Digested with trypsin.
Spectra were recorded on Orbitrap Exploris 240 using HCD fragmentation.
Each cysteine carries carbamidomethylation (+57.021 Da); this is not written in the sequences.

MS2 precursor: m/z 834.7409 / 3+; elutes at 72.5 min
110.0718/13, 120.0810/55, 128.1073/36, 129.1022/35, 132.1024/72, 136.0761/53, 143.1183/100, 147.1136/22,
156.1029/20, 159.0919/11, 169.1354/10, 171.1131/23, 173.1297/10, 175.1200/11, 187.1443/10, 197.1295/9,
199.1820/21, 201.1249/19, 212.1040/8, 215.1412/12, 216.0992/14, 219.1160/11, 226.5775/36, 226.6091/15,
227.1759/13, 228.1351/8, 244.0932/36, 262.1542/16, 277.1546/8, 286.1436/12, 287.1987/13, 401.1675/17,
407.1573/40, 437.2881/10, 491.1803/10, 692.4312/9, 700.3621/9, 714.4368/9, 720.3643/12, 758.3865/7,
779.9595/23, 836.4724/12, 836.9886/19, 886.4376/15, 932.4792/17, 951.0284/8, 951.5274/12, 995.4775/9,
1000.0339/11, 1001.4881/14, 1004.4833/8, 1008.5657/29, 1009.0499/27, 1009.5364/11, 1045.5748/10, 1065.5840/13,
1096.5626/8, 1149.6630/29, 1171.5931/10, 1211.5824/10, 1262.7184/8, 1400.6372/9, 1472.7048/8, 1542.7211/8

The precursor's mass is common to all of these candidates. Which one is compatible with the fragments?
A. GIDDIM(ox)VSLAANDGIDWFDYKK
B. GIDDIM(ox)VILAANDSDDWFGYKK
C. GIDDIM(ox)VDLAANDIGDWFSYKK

Option A, GIDDIM(ox)VSLAANDGIDWFDYKK. The b and y ion matches total 11 for A, 4 for B and 5 for C.

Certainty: confident
Labelled peaks:
m/z 143.1183: a2
m/z 120.0810: Imm-F
m/z 136.0761: Imm-Y
m/z 129.1022: y1-H2O
m/z 171.1131: b2
m/z 147.1136: y1
m/z 401.1675: b4
m/z 886.4376: y6
m/z 1001.4881: y7
m/z 286.1436: b3
m/z 159.0919: Imm-W
m/z 491.1803: int(DDIM(ox))
m/z 1171.5931: y9
m/z 1400.6372: y11
m/z 700.3621: y5
m/z 277.1546: y4^2+
m/z 1542.7211: y13
m/z 1096.5626: y8-H2O